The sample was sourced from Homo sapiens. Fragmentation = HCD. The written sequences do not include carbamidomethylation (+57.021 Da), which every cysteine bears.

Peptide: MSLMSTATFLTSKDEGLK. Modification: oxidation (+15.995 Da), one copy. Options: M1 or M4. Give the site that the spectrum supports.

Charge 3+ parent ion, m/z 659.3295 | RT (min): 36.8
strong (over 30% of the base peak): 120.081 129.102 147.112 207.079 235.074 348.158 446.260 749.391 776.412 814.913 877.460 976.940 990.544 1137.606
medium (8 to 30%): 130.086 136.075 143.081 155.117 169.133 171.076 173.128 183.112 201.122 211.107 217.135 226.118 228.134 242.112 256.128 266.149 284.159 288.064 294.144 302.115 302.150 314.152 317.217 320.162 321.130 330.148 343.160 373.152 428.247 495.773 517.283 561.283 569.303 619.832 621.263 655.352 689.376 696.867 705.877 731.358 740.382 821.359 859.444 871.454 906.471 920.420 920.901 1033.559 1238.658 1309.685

Putting the modification on M1 matches b2 at 235.074, b3 at 348.158 and y15^2+ at 814.913; putting it on M4 does not. The modified residue is M1: M[+15.9949]SLMSTATFLTSKDEGLK.

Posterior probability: 0.99
What each peak is:
120.081: imm. F
129.102: y1-H2O
130.086: y1-NH3
147.112: y1
171.076: b2-CH4SO
173.128: int. SL-CO
183.112: int. SL-H2O
201.122: int. SL
207.079: a2
235.074: b2
284.159: b3-CH4SO
317.217: y3
320.162: a3
330.148: b3-H2O
348.158: b3
428.247: y4-H2O
446.260: y4
495.773: y9^2+
561.283: y5
569.303: y10^2+
619.832: y11^2+
655.352: y12^2+
689.376: y6
696.867: y13-H2O^2+
705.877: y13^2+
740.382: y14-H2O^2+
749.391: y14^2+
776.412: y7
814.913: y15^2+
859.444: y8-H2O
871.454: y16^2+
877.460: y8
990.544: y9
1137.606: y10
1238.658: y11
1309.685: y12